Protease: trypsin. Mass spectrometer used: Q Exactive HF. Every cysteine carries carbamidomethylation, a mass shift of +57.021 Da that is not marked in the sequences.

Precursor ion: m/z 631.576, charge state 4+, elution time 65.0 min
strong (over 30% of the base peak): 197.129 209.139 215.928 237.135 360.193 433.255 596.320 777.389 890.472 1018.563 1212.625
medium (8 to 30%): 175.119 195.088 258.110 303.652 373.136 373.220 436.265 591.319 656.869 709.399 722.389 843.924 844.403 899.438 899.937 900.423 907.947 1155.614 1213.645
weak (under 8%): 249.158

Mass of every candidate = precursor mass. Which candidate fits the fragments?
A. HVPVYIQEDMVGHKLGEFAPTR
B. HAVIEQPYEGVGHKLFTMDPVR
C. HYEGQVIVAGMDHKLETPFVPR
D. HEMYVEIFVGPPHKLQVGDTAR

HVPVYIQEDMVGHKLGEFAPTR, listed as A. The matched b and y ions number 14 for A, 1 for B, 1 for C and 2 for D.

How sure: high
Annotated peaks:
y(1) 175.119
y(3) 373.220
y(5) 591.319
y(7) 777.389
y(8) 890.472
y(9) 1018.563
y(10) 1155.614
y(11) 1212.625
y(15)²⁺ 843.924
y(16)²⁺ 907.947
b(2) 237.135
b(4) 433.255
b(5) 596.320
b(6) 709.399
y(16)-NH3²⁺ 899.438
a(2) 209.139
int(GH) 195.088
int(VP) 197.129
int(QE) 258.110
int(PVY) 360.193
int(QED) 373.136
int(GHKL) 436.265
y(16)-NH3²⁺ iso1 899.937